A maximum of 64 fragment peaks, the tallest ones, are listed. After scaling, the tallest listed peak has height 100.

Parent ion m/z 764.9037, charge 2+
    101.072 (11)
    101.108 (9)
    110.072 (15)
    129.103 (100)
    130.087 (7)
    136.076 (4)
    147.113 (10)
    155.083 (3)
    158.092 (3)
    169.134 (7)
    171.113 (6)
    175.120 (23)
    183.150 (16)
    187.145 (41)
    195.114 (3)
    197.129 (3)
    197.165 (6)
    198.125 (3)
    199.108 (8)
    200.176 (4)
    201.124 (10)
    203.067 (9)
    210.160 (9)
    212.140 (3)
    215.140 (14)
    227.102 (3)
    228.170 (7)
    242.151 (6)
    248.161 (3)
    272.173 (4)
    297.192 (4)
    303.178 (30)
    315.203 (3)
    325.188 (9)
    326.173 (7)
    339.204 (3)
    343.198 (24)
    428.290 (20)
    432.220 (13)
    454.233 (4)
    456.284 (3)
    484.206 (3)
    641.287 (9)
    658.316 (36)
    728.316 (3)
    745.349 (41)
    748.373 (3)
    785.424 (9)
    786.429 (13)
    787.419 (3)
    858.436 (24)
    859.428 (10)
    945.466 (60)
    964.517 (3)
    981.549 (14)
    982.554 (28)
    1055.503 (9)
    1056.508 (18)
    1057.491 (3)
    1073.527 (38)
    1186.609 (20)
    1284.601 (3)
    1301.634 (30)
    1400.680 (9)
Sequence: KVDIQSLSPEEQR (confidence 0.99)
Molecular formula: C64H109N19O24
Intensity explained: 58%
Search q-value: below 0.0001
Protein's organism: Neurospora crassa
Precursor neutral mass: 1527.793 Da
Order taken from the database: K1-V2, P9-E10
Labelled peaks:
    101.072 (11) "imm Q"
    101.108 (9) "a1+"
    110.072 (15) "unassigned"
    129.103 (100) "unassigned"
    130.087 (7) "unassigned"
    136.076 (4) "unassigned"
    147.113 (10) "unassigned"
    155.083 (3) "unassigned"
    158.092 (3) "y1-NH3+"
    169.134 (7) "unassigned"
    171.113 (6) "unassigned"
    175.120 (23) "y1+"
    183.150 (16) "unassigned"
    187.145 (41) "unassigned"
    195.114 (3) "unassigned"
    197.129 (3) "unassigned"
    197.165 (6) "unassigned"
    198.125 (3) "unassigned"
    199.108 (8) "internal PE-CO"
    200.176 (4) "a2+"
    201.124 (10) "internal SL"
    203.067 (9) "unassigned"
    210.160 (9) "b2-H2O+"
    212.140 (3) "unassigned"
    215.140 (14) "unassigned"
    227.102 (3) "internal PE"
    228.170 (7) "b2+"
    242.151 (6) "internal IQ"
    248.161 (3) "unassigned"
    272.173 (4) "unassigned"
    297.192 (4) "unassigned"
    303.178 (30) "y2+"
    315.203 (3) "a3+"
    325.188 (9) "b3-H2O+"
    326.173 (7) "b3-NH3+"
    339.204 (3) "unassigned"
    343.198 (24) "b3+"
    428.290 (20) "a4+"
    432.220 (13) "y3+"
    454.233 (4) "unassigned"
    456.284 (3) "b4+"
    484.206 (3) "internal PEEQ"
    641.287 (9) "y5-NH3+"
    658.316 (36) "y5+"
    728.316 (3) "y6-NH3+"
    745.349 (41) "y6+"
    748.373 (3) "unassigned"
    785.424 (9) "unassigned"
    786.429 (13) "unassigned"
    787.419 (3) "unassigned"
    858.436 (24) "y7+"
    859.428 (10) "unassigned"
    945.466 (60) "y8+"
    964.517 (3) "unassigned"
    981.549 (14) "unassigned"
    982.554 (28) "unassigned"
    1055.503 (9) "y9-H2O+"
    1056.508 (18) "y9-NH3+"
    1057.491 (3) "unassigned"
    1073.527 (38) "y9+"
    1186.609 (20) "y10+"
    1284.601 (3) "y11-NH3+"
    1301.634 (30) "y11+"
    1400.680 (9) "unassigned"

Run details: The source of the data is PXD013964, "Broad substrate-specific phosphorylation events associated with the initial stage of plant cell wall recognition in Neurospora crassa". Sample source (organism): Neurospora crassa. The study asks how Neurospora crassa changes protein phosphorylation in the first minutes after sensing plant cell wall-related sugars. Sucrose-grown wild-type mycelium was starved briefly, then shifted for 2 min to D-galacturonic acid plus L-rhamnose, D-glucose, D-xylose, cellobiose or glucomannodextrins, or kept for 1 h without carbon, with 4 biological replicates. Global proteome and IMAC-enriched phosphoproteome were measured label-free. Recorded for this sample: strain: FGSC 2489; genotype: wild type; medium: Vogel's salts, pre-grown on 2% sucrose; treatment: D-xylose; dose: 2 mM; time: 2 minute. Digestion: trypsin. Data acquired on Q Exactive.